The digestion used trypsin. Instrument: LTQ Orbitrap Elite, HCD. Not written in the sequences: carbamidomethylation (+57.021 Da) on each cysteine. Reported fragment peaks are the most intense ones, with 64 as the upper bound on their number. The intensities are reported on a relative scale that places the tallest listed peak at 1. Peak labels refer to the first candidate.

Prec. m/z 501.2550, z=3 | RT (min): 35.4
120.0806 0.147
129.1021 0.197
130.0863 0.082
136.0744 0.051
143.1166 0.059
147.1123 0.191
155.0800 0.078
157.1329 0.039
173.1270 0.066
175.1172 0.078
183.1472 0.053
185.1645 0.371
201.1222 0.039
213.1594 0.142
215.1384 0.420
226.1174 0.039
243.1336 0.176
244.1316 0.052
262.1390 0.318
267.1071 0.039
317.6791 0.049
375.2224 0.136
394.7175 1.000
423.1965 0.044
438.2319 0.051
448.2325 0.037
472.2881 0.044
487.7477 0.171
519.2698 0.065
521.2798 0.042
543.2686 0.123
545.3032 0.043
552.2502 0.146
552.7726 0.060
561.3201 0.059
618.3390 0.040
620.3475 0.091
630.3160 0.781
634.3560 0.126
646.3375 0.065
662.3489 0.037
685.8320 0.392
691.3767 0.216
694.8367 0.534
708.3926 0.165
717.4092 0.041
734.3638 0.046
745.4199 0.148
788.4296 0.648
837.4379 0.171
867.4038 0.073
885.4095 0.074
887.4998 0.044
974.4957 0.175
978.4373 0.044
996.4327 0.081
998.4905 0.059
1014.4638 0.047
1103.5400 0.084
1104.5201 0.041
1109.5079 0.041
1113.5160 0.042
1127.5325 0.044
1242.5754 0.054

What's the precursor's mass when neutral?
1500.743 Da. Working: subtract the proton mass 1.00728 from the m/z, then multiply by 3.

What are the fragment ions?
imm F = 120.0806 | y1-18 = 129.1021 | y1-17 = 130.0863 | y1 = 147.1123 | internal VI-28 = 185.1645 | internal VI = 213.1594 | a2 = 215.1384 | b2 = 243.1336 | y2-18 = 244.1316 | y2 = 262.1390 | internal EH = 267.1071 | y3 = 375.2224 | internal GVEH = 423.1965 | y8(2+) = 487.7477 | y9-18(2+) = 543.2686 | y5 = 561.3201 | y11(2+) = 630.3160 | y12-18(2+) = 685.8320 | y12(2+) = 694.8367 | y6 = 708.3926 | y7 = 837.4379 | y8 = 974.4957 | y9 = 1103.5400 | b10 = 1127.5325

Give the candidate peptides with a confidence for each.
#1 IEGVEHEFSVIDK | high, 99%

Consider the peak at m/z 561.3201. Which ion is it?
It is y5 at m/z 561.3201: the last 5 residues (SVIDK), charge 1+.

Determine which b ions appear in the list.
b2 and b10.

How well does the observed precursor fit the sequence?
Calculated m/z: 501.2560; error: -1.9 ppm.

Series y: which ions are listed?
y1, y2, y3, y5, y6, y7, y8, y9, y11 and y12.